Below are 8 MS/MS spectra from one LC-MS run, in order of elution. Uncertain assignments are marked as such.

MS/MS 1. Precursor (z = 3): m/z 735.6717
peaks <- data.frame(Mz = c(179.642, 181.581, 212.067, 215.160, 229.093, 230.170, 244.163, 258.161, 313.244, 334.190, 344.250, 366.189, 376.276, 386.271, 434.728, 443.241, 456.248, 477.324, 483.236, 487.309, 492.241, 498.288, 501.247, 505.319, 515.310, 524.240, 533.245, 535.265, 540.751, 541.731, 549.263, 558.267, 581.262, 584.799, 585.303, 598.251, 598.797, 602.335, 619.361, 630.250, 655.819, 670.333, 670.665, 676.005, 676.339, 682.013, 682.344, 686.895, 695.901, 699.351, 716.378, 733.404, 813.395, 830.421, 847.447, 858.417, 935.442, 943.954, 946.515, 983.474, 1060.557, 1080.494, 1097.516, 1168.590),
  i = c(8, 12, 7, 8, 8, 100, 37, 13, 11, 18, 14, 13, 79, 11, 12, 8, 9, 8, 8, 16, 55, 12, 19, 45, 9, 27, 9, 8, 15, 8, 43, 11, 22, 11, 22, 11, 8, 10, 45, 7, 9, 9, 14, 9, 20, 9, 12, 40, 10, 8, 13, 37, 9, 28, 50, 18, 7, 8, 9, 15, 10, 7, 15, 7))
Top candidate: (tmt)-REM(ox)S(ph)SNDNVNNNEK(tmt)
Match confidence: 95%
Formula: C78[13C]8H144N25[15N]2O36PS
Fragment matches:
* 230.170 = intact tag
* 258.161 = b2++
* 366.189 = b4-H3PO4++
* 376.276 = y1
* 386.271 = b1
* 487.309 = y2-H2O
* 498.288 = b2-NH3
* 505.319 = y2
* 515.310 = b2
* 524.240 = b7-H3PO4++
* 581.262 = b8-H3PO4++
* 602.335 = y3-NH3
* 619.361 = y3
* 630.250 = b8++
* 716.378 = y4-NH3
* 733.404 = y4
* 830.421 = y5-NH3
* 847.447 = y5
* 946.515 = y6
* 1060.557 = y7

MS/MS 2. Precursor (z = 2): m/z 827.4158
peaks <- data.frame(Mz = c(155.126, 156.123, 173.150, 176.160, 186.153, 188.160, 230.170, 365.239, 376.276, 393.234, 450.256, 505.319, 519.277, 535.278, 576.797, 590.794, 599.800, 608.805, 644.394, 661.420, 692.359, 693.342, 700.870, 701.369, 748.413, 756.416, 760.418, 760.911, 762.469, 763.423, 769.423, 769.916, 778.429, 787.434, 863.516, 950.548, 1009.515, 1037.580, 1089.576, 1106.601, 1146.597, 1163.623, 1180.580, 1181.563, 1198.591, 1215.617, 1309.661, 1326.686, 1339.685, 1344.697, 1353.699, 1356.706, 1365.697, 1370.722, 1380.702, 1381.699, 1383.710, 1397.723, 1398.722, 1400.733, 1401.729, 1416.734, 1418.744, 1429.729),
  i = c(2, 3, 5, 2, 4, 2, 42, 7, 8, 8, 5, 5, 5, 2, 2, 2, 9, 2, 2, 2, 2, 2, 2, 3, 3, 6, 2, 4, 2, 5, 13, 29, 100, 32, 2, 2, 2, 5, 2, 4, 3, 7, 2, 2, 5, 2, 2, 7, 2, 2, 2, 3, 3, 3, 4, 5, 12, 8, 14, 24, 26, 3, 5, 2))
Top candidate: (tmt)-YGS(ph)SSTTREK(tmt)
Match confidence: 99%
Formula: C61[13C]8H115N16[15N]2O26P
Fragment matches:
* 230.170 = intact tag
* 365.239 = a1
* 376.276 = y1
* 393.234 = b1
* 450.256 = b2
* 505.319 = y2
* 519.277 = b3-H3PO4
* 590.794 = b9-H3PO4++
* 644.394 = y3-NH3
* 661.420 = y3
* 693.342 = b5-H3PO4
* 762.469 = y4
* 778.429 = precursor-H3PO4++
* 863.516 = y5
* 950.548 = y6
* 1037.580 = y7
* 1106.601 = y8-H3PO4
* 1163.623 = y9-H3PO4
* 1180.580 = b9-H3PO4

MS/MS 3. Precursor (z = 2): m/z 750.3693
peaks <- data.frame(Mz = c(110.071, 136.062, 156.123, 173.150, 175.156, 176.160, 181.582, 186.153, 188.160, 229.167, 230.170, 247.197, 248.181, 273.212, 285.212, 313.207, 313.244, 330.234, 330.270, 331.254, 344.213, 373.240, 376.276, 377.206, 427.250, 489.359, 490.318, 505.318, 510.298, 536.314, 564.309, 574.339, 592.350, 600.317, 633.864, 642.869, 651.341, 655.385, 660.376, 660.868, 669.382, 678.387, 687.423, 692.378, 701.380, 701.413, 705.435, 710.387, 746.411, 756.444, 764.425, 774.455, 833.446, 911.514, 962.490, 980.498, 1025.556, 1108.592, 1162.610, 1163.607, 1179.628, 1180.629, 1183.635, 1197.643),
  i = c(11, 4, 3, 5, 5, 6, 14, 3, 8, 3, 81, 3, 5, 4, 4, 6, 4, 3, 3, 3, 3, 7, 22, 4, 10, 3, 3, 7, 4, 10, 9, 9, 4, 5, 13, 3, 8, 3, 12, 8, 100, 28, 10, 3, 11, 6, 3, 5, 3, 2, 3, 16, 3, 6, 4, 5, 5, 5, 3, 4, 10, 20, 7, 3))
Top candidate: (tmt)-M(ox)NHS(ph)ISEK(tmt)
Match confidence: 90%
Competing matches: (tmt)-M(ox)NHSIS(ph)EK(tmt) (5%)
Formula: C54[13C]8H105N14[15N]2O22PS
Fragment matches (best match):
* 110.071 = imm. H
* 230.170 = intact tag
* 344.213 = y4-H2O++
* 376.276 = y1
* 377.206 = b1
* 427.250 = b2-CH4SO
* 505.318 = y2
* 564.309 = b3-CH4SO
* 574.339 = y3-H2O
* 592.350 = y3
* 600.317 = a3
* 687.423 = y4-H2O
* 701.380 = precursor-H3PO4++
* 705.435 = y4
* 774.455 = y5-H3PO4
* 911.514 = y6-H3PO4
* 1025.556 = y7-H3PO4

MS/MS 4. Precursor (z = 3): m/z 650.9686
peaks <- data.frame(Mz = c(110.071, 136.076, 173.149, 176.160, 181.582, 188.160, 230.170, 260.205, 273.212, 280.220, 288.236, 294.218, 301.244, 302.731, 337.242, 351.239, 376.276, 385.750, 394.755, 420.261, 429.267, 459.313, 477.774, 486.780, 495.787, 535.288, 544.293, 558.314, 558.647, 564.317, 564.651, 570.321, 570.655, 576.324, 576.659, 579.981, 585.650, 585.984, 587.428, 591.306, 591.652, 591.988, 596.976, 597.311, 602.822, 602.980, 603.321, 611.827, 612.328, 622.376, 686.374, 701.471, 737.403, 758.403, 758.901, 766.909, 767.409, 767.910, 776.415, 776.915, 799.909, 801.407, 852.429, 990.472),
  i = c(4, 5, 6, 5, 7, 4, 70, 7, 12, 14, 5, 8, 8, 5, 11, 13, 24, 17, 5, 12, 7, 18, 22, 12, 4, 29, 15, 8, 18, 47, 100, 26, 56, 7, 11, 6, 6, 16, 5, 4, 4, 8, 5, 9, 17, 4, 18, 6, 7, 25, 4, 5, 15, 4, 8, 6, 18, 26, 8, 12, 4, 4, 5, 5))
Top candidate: (tmt)-K(tmt)NS(ph)SDDY(ph)M(ox)K(tmt)
Match confidence: 45%
Competing matches: (tmt)-K(tmt)NSS(ph)DDY(ph)M(ox)K(tmt) (40%)
Fragment matches (best match):
* 136.076 = imm. Y
* 230.170 = intact tag
* 294.218 = b1++
* 351.239 = b2++
* 376.276 = y1
* 385.750 = b3-H3PO4++
* 429.267 = b4-H3PO4++
* 459.313 = y2-CH4SO
* 486.780 = b5-H3PO4++
* 544.293 = b6-H3PO4++
* 587.428 = b1
* 701.471 = b2

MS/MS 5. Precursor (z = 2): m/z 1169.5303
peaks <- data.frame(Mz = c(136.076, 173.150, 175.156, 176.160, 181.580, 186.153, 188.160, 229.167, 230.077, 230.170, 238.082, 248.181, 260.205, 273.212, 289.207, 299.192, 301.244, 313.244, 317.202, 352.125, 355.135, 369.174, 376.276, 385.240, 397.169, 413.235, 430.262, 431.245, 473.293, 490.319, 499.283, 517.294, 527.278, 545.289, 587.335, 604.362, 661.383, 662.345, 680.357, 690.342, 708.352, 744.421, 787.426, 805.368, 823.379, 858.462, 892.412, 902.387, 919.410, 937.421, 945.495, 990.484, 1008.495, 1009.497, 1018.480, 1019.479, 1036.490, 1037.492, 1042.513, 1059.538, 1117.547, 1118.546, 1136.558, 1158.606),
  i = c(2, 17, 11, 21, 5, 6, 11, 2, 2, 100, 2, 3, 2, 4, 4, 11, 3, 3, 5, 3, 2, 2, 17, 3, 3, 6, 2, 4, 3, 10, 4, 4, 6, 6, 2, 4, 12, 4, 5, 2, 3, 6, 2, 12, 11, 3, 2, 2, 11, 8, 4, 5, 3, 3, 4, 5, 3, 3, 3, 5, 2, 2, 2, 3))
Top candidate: (tmt)-SNNYDNVVNS(ph)NM(ox)GNNK(tmt)
Match confidence: 75%
Competing matches: (tmt)-S(ph)NNYDNVVNSNM(ox)GNNK(tmt) (20%)
Fragment matches (best match):
* 136.076 = imm. Y
* 230.170 = intact tag
* 289.207 = a1
* 317.202 = b1
* 376.276 = y1
* 413.235 = b2-H2O
* 431.245 = b2
* 473.293 = y2-NH3
* 490.319 = y2
* 517.294 = a3
* 527.278 = b3-H2O
* 545.289 = b3
* 587.335 = y3-NH3
* 604.362 = y3
* 661.383 = y4
* 680.357 = a4
* 690.342 = b4-H2O
* 708.352 = b4
* 744.421 = y5-CH4SO
* 805.368 = b5-H2O
* 823.379 = b5
* 858.462 = y6-CH4SO
* 919.410 = b6-H2O
* 937.421 = b6
* 1008.495 = a7
* 1009.497 = a7 M+1
* 1018.480 = b7-H2O
* 1019.479 = b7-H2O M+1
* 1036.490 = b7
* 1037.492 = b7 M+1
* 1117.547 = b8-H2O
* 1118.546 = b8-H2O M+1

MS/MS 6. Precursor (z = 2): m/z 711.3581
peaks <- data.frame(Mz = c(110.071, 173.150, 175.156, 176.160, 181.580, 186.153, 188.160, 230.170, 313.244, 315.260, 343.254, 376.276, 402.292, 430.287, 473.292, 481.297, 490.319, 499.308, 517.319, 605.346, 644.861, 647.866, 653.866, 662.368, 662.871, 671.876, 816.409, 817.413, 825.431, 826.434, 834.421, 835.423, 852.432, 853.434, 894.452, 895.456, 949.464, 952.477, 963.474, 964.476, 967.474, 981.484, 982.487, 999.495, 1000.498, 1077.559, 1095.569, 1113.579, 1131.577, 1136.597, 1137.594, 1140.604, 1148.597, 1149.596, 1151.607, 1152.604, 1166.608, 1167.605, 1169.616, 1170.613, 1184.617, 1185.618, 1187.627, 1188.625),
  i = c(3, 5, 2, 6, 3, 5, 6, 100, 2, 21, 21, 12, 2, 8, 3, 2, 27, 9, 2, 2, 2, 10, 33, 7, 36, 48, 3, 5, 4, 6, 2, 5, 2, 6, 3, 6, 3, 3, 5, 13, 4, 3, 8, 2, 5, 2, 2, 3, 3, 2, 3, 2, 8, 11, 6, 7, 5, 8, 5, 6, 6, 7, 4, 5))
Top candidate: (tmt)-ISS(ph)YGDNK(tmt)
Match confidence: 98%
Formula: C53[13C]8H99N12[15N]2O22P
Fragment matches:
* 230.170 = intact tag
* 315.260 = a1
* 343.254 = b1
* 376.276 = y1
* 402.292 = a2
* 430.287 = b2
* 473.292 = y2-NH3
* 490.319 = y2
* 499.308 = b3-H3PO4
* 605.346 = y3
* 662.368 = y4
* 825.431 = y5
* 834.421 = b6-H3PO4
* 894.452 = y6-H3PO4
* 981.484 = y7-H3PO4

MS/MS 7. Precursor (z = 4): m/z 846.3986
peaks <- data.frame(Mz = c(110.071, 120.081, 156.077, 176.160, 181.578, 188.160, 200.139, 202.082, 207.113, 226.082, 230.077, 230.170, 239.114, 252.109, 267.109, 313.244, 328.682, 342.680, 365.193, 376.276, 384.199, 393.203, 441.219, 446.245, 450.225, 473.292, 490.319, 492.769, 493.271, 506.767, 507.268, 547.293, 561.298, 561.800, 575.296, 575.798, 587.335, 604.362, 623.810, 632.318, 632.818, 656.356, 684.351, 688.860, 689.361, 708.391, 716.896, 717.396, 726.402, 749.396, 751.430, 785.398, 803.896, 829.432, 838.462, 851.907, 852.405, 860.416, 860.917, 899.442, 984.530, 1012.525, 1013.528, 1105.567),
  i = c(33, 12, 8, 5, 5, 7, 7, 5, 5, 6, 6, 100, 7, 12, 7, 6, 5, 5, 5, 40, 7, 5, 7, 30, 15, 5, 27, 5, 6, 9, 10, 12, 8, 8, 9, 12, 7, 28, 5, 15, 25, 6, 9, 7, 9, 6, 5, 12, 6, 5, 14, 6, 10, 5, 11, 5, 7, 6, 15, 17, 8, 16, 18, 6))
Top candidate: (tmt)-TDTHTNIHNINDNIENS(ph)SSQSFNNK(tmt)
Match confidence: 35%
Competing matches: (tmt)-TDTHTNIHNINDNIENSS(ph)SQSFNNK(tmt) (30%); (tmt)-TDTHTNIHNINDNIENSSS(ph)QSFNNK(tmt) (30%)
Fragment matches (best match):
* 110.071 = imm. H
* 120.081 = imm. F
* 202.082 = int ND-CO
* 230.077 = int ND
* 230.170 = intact tag
* 239.114 = int TH
* 252.109 = int HN
* 342.680 = b4++
* 365.193 = int NIH
* 376.276 = y1
* 384.199 = b5-H2O++
* 393.203 = b5++
* 441.219 = b6-H2O++
* 446.245 = b2
* 450.225 = b6++
* 473.292 = y2-NH3
* 490.319 = y2
* 506.767 = b7++
* 507.268 = b7++ M+1
* 547.293 = b3
* 575.296 = b8++
* 575.798 = b8++ M+1
* 587.335 = y3-NH3
* 604.362 = y3
* 623.810 = b9-NH3++
* 632.318 = b9++
* 656.356 = a4
* 684.351 = b4
* 688.860 = b10++
* 689.361 = b10++ M+1
* 751.430 = y4
* 785.398 = b5
* 838.462 = y5
* 851.907 = b13-NH3++
* 852.405 = b13-NH3++ M+1
* 860.416 = b13++
* 899.442 = b6
* 984.530 = a7
* 1012.525 = b7
* 1013.528 = b7 M+1

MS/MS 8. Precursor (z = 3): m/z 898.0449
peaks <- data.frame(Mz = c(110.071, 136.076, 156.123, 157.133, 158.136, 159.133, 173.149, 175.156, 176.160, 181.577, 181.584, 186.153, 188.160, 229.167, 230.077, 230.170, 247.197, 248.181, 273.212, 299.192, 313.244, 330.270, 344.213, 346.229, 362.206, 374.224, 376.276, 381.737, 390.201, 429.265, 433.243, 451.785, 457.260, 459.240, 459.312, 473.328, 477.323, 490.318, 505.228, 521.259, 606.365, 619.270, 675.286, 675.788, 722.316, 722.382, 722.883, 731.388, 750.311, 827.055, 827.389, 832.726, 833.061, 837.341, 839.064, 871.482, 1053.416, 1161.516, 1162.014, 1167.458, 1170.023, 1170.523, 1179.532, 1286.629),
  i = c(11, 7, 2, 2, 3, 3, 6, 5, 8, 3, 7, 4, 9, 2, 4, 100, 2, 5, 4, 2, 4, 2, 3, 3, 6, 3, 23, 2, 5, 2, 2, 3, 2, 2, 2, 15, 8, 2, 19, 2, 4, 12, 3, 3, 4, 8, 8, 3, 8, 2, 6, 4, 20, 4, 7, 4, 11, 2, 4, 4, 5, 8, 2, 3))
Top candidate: (tmt)-C(cam)DNMSTDNLS(ph)QMGS(ph)RETK(tmt)
Match confidence: 98%
Formula: C94[13C]8H174N28[15N]2O44P2S3
Fragment matches:
* 230.170 = intact tag
* 362.206 = a1
* 376.276 = y1
* 381.737 = y4++
* 390.201 = b1
* 459.312 = y2-H2O
* 477.323 = y2
* 505.228 = b2
* 606.365 = y3
* 619.270 = b3
* 722.316 = a4
* 750.311 = b4
* 837.341 = b5
* 1053.416 = b7
* 1167.458 = b8

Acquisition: The sample is from Plasmodium falciparum 3D7. Digest: trypsin. The measurements used Orbitrap Eclipse as the mass spectrometer and HCD for fragmentation.